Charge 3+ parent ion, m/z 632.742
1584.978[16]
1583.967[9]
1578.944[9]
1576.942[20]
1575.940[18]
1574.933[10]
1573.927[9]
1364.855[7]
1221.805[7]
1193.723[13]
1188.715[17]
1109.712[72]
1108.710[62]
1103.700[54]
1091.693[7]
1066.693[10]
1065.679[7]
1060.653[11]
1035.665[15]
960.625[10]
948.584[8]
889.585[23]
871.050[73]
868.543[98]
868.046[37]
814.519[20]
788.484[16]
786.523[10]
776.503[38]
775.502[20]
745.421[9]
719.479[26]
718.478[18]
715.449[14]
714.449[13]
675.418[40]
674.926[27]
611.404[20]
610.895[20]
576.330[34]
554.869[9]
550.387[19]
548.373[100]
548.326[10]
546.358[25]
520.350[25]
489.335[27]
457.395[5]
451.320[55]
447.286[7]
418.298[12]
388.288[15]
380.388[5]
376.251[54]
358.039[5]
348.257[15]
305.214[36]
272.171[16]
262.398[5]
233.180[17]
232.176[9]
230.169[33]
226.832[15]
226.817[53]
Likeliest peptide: (tmtpro)-AAEVLK(tmtpro)QPK(tmtpro)
Match probability: 0.99
Runners-up: none found
Mods: a TMTpro tag on the N-terminus, a TMTpro tag on K6 and a TMTpro tag on K9
Explained intensity: 27%
Bonds covered: 8 of 8
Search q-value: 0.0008
Organism: Bdellovibrio bacteriovorus
Neutral mass: 1895.204 Da
Residues whose order the peaks leave open: none
Identified fragments: y1 at 451.320, y2 at 548.373, y4²⁺ at 554.869, y5 at 1221.805, b1 at 376.251, b2 at 447.286, b3 at 576.330, b5 at 788.484, b6²⁺ at 610.895, b7²⁺ at 674.926, y4-NH3²⁺ at 546.358, b8-H2O²⁺ at 714.449, a1 at 348.257, whole tag at 305.214

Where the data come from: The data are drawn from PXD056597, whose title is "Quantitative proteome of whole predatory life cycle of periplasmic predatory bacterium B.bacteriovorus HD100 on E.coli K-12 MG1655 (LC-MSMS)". The biological source of the sample is Bdellovibrio bacteriovorus HD100. Sample conditions: strain: HD100 and K-12 MG1655; material: cell pellet; genotype: wild type; medium: Ca/HEPES buffer. Peptides were generated by digestion with trypsin. Tandem mass spectra were obtained on Orbitrap Fusion Lumos.